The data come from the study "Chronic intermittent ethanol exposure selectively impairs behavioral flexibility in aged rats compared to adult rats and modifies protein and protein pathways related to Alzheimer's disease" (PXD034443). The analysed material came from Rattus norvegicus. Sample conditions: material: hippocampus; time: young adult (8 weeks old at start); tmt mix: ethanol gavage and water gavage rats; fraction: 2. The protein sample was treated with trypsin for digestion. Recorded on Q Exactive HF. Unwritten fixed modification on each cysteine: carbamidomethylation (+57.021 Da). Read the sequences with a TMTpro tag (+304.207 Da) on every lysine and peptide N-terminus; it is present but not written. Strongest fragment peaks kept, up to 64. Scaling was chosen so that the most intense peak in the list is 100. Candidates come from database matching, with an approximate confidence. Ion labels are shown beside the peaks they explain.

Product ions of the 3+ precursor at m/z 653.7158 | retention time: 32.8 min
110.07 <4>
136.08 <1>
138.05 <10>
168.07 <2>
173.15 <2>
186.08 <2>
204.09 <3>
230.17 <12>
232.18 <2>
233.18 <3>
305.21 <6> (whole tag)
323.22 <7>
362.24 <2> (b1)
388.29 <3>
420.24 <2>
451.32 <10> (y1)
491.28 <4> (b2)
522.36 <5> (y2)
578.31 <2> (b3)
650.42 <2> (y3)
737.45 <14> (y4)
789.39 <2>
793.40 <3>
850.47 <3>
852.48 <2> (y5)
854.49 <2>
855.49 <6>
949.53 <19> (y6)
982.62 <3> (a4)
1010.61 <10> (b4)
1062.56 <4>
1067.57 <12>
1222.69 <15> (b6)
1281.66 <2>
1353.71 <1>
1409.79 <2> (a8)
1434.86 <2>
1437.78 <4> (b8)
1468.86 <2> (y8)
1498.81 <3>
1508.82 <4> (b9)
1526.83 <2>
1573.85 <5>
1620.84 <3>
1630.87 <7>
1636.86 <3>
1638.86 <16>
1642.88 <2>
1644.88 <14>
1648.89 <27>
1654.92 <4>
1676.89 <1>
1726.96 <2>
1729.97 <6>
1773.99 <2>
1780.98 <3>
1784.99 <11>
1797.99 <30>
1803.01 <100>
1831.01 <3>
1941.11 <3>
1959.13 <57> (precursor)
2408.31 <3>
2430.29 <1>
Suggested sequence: GESKPDSQAK
ID confidence: almost certain
Mods: only the fixed ones
Formula: C66[13C]21H146N16[15N]6O27
Calculated monoisotopic mass: 1958.1254 Da
Precursor error: +0.1 ppm
Bonds covered: 9 of 9
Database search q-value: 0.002
Residues the ladder does not order: none